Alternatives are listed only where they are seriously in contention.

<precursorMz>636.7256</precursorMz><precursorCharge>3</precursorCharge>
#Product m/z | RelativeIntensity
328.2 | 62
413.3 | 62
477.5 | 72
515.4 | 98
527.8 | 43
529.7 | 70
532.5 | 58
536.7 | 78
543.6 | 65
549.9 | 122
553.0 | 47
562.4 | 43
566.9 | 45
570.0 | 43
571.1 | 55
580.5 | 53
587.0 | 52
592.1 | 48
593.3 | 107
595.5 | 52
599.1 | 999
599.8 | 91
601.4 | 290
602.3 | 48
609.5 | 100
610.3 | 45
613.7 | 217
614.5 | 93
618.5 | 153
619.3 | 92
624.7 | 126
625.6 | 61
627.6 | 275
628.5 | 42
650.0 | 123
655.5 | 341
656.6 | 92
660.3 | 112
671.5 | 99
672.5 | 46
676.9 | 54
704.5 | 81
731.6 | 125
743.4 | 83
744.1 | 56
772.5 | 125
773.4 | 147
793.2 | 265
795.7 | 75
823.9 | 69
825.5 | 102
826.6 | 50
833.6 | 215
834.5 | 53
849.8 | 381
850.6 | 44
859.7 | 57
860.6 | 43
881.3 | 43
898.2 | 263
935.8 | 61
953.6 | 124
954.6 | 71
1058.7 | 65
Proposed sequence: IPIVNTKGESTIPLIK(cam)K 50%
Observed mass: 1907.155 Da
Assignments: {"543.6": "y9++", "599.1": "y16+++", "618.5": "b12-H2O++", "655.5": "y5", "656.6": "y5 isotope", "743.4": "y13++", "793.2": "y14++", "849.8": "y15++", "898.2": "y16++"}

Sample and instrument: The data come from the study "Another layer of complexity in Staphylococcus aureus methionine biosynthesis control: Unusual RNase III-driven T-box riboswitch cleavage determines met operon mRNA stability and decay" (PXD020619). The sample was sourced from Staphylococcus aureus subsp. aureus str. Newman. Recorded for this sample: strain: Newman; material: cells; medium: chemically defined medium without methionine; treatment: methionine addition after methionine deprivation; dose: 10 mM methionine; time: 240 min after methionine addition; method: Orbitrap Elite, label-free. Digestion of the proteins employed trypsin. Fragment ions were generated by CID. Low-resolution MS/MS; allow 0.5 m/z on fragment masses.